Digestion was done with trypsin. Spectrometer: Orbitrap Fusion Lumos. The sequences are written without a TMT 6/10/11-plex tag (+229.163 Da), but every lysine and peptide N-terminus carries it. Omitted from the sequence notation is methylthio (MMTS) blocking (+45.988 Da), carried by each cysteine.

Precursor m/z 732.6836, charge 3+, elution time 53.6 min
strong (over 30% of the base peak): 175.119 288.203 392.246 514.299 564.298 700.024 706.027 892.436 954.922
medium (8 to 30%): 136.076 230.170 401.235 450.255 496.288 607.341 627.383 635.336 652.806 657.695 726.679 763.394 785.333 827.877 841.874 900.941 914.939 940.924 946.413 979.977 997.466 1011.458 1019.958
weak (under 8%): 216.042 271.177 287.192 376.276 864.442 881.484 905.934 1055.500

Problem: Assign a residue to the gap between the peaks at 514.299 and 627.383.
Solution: Delta = 113.084; match: leucine or isoleucine (L/I) (residue mass 113.084).

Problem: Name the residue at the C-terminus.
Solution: Arginine, symbol R.

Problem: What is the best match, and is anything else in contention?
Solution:
  GYNAQEYY(+79.97)DRIPELR	95%

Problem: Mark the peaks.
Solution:
  175.119 y1
  288.203 y2
  514.299 y4
  627.383 y5
  392.246 y6 2+
  652.806 y9 2+
  287.192 b1
  450.255 b2
  564.298 b3
  635.336 b4
  763.394 b5
  892.436 b6
  1055.500 b7
  785.333 b10 2+
  841.874 b11 2+
  954.922 b13 2+
  1011.458 b14 2+
  271.177 y2-NH3
  496.288 y4-H2O
  881.484 y7-NH3
  946.413 b13-NH3 2+
  607.341 a4
  864.442 a6
  700.024 prec-H3PO4 3+
  726.679 prec-H2O 3+
  136.076 imm. Y
  216.042 imm. Y(ph)
  230.170 tag ion

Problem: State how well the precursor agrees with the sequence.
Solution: The computed m/z is 732.6823; the error is therefore +1.7 ppm.

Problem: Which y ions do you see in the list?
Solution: y1, y2, y4, y5, y6 and y9.

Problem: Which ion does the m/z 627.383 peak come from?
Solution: You are looking at y5 at m/z 627.383, which corresponds to the last 5 residues (IPELR), charge 1+.

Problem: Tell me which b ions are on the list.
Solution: b1, b2, b3, b4, b5, b6, b7, b10, b11, b13 and b14.